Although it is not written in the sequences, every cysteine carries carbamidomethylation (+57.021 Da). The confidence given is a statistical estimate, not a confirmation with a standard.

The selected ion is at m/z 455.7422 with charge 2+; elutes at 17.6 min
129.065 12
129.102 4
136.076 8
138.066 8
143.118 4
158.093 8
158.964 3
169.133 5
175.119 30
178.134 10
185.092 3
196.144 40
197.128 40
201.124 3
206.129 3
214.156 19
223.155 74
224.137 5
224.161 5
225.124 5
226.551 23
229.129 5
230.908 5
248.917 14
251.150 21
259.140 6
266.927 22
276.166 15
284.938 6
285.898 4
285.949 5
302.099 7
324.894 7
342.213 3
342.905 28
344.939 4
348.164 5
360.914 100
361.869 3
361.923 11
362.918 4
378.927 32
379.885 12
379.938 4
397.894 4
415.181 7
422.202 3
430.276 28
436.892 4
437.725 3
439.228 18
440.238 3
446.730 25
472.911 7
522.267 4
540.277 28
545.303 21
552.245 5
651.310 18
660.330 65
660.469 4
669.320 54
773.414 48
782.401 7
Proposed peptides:
#1 HIDDALAR: firm
Precursor mass error: +3.3 ppm
Intensity explained: 34%
Precursor neutral mass: 909.470 Da
Residues the ladder does not order: L6-A7
Marked peaks:
y1-NH3 158.093
y1 175.119
a2 223.155
a2 M+1 224.161
y2-NH3 229.129
b2 251.150
int(DDA) 302.099
y3-NH3 342.213
b3-H2O 348.164
int(IDDA) 415.181
y4 430.276
y5 545.303
b5 552.245
y6 660.330
y7 773.414
Another precursor seems to contribute: QIETYTR, charge 2, m/z 455.73; its peaks: y2 276.166, y3 439.228, y4 540.277, y5 669.320, y6 782.401

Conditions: organism=Fomitopsis pinicola. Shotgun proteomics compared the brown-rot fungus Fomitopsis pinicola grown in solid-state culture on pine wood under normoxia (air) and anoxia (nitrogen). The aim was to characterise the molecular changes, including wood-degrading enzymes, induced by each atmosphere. The enzyme used for digestion was trypsin. Spectrometer: Orbitrap Exploris 480.